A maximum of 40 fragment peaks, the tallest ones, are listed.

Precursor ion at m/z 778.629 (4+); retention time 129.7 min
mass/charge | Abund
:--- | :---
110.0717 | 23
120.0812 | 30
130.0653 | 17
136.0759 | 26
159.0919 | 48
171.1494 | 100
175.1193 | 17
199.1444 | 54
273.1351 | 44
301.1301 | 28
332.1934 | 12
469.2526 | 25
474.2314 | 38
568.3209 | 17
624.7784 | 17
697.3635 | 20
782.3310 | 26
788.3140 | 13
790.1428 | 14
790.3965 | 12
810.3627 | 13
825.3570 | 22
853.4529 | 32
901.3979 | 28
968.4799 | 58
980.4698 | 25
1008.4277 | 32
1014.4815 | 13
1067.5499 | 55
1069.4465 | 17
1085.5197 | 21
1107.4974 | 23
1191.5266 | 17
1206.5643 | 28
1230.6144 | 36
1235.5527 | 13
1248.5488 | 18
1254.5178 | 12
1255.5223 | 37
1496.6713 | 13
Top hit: VVVDVSHEDPEVQFNWYVDGVEVHNAK via the M+1 peak
Posterior probability: 0.90
Could also be: none
Molecular formula: C140H204N36O45
Theoretical neutral mass: 3109.4781 Da
Explained intensity: 60%
Bonds covered: 11 of 26
Protein: Immunoglobulin heavy constant gamma 2 (IGHG2, P01859)
Location: 141-167
Species: Homo sapiens
Residues the ladder does not order: V3-D9, P10-E11, V12-W16, G20-V21, N25-K27
Fragment assignments: 110.0717 (immonium H), 120.0812 (immonium F), 136.0759 (immonium Y), 159.0919 (immonium W), 171.1494 (a2), 199.1444 (b2), 273.1351 (internal NW-CO), 301.1301 (internal NW), 332.1934 (y3), 469.2526 (y4), 568.3209 (y5), 697.3635 (y6), 853.4529 (y8), 968.4799 (y9), 980.4698 (b9), 1067.5499 (y10), 1206.5643 (b11), 1230.6144 (y11)
Likely co-fragmented peptide: GGHFC[Carbamidomethyl]GATLIAPNFVM[Oxidation]SAAHC[Carbamidomethyl]V (3+, m/z 778.36): 788.3140 (b8), 901.3979 (b9), 1014.4815 (b10), 1085.5197 (b11), 1248.5488 (y11)

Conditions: Sample origin: Homo sapiens. Sample details: material: stimulated saliva; extract: LysC and trypsin digest; method: nano-LC C18 reversed phase, Q Exactive HF, top12 DDA HCD. Fragmentation technique: HCD.